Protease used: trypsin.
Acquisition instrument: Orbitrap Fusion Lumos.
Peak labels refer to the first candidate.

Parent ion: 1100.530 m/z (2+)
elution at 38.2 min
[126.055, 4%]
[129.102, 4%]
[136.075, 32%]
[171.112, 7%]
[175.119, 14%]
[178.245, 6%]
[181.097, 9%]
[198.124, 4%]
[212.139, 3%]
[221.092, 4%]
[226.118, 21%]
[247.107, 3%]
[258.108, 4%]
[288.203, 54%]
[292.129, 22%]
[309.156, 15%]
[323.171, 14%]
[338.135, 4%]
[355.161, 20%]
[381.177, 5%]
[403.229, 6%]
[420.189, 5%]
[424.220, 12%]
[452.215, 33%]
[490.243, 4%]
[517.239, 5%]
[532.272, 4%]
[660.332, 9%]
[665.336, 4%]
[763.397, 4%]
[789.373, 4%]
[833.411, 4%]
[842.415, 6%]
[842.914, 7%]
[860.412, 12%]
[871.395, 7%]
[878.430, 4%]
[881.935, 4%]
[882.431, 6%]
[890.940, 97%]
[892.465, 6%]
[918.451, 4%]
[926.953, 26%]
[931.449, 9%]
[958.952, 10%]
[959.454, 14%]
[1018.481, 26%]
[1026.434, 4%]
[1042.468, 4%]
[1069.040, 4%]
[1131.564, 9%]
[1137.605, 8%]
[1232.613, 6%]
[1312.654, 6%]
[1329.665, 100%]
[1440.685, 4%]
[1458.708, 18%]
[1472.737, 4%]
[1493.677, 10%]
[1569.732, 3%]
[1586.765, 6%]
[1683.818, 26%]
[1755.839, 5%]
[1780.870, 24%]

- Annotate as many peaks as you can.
  175.119 [y1 +R] | 288.203 [y2 +L] | 403.229 [y3 +D] | 532.272 [y4 +E] | 660.332 [y5 +Q] | 789.373 [y6 +E] | 860.412 [y7 +A] | 931.449 [y8 +A] | 1018.481 [y9 +S] | 1131.564 [y10 +L] | 1232.613 [y11 +T] | 1329.665 [y12 +P] | 665.336 [y12^2+] | 1458.708 [y13 +E] | 1586.765 [y14 +Q] | 1683.818 [y15 +P] | 842.415 [y15^2+] | 1780.870 [y16 +P] | 890.940 [y16^2+] | 292.129 [b3 +AGY] | 420.189 [b4 +Q] | 517.239 [b5 +P] | 871.395 [b8 +PQE] | 1440.685 [y13-H2O] | 1569.732 [y14-NH3] | 833.411 [y15-H2O^2+] | 881.935 [y16-H2O^2+] | 882.431 [y16-NH3^2+] | 198.124 [int. QP-CO] | 221.092 [int. GY] | 226.118 [int. QP] | 258.108 [int. QE] | 323.171 [int. QPP] | 355.161 [int. PQE] | 452.215 [int. PPQE] | 136.075 [Y immonium] | 842.914 [y15^2+ iso1]

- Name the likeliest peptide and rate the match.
  AGYQPPQEPTLSAAEQEDLR (prob. 99%)

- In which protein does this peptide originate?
  Uncharacterized protein (CTM46_09810, A0A2D3LMI6), residues 301 to 320; it is shared, with other genes numbering 11.

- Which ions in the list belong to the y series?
  y1, y2, y3, y4, y5, y6, y7, y8, y9, y10, y11, y12, y13, y14, y15 and y16.